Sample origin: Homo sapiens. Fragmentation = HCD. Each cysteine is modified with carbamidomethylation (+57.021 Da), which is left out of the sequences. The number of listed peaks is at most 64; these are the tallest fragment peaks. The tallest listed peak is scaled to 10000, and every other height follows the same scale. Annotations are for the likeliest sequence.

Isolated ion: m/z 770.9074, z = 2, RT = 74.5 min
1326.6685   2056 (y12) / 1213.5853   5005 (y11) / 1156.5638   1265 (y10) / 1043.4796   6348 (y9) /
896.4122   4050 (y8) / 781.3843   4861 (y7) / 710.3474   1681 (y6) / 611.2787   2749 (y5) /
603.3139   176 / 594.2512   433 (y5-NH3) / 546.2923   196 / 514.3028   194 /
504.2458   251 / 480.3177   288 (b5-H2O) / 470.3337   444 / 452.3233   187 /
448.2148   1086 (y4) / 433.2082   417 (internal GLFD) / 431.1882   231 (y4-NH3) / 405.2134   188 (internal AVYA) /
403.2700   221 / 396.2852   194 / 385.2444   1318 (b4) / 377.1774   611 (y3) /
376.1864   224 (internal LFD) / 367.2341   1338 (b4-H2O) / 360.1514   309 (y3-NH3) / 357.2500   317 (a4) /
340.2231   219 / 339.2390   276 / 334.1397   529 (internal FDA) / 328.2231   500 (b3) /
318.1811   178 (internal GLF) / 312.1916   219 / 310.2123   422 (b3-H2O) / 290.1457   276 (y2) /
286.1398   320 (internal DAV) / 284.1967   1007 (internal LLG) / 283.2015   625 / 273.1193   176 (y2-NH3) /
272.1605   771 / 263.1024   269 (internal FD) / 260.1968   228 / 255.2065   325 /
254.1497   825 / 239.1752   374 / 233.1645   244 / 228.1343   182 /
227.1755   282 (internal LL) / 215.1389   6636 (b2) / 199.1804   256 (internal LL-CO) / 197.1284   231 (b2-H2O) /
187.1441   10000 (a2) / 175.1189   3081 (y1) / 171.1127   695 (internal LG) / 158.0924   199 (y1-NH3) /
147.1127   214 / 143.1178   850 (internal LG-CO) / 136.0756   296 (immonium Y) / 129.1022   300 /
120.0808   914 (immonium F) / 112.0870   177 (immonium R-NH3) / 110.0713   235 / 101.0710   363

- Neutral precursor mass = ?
  1539.800 Da, i.e. (m/z − 1.00728) × 2.

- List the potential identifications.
  1) TLLGLFDAVYASDR - 99%

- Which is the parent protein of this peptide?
  Enoyl-CoA delta isomerase 2 (ECI2, O75521), residues 252 to 265.

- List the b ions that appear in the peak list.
  b2, b3 and b4.